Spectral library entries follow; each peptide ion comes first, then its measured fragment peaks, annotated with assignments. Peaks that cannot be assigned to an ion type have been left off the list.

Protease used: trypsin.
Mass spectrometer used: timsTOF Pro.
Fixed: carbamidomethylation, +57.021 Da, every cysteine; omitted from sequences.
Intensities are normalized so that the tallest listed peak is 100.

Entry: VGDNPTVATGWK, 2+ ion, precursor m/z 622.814
329.179/7 (internal VATG)
390.212/7 (y3+)
430.239/17 (y8++)
478.255/10 (y9-H2O++)
491.258/10 (y4+)
562.300/23 (y5+)
661.359/30 (y6+)
762.409/43 (y7+)
859.454/100 (y8+)
1088.549/8 (y10+)
1145.542/12 (y11+)
1146.545/12 (y11+ M+1)
Confidence in the match: 99%

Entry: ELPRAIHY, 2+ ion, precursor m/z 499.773
319.140/26 (y2+)
378.710/10 (y6++)
438.282/19 (internal LPRA)
478.272/9 (b4-H2O+)
496.285/19 (b4+)
539.324/13 (a5+)
549.303/22 (b5-H2O+)
567.318/35 (b5+)
662.386/50 (b6-H2O+)
680.403/100 (b6+)
739.373/13 (y6-NH3+)
756.409/74 (y6+)
817.463/65 (b7+)
Confidence in the match: 99%

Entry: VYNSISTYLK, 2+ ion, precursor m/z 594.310
235.145/18 (a2+)
260.192/6 (y2+)
423.259/6 (y3+)
524.304/16 (y4+)
611.326/22 (y5+)
724.414/31 (y6+)
811.445/60 (y7+)
908.460/39 (y8-NH3+)
925.496/100 (y8+)
1088.554/38 (y9+)
Confidence in the match: 99%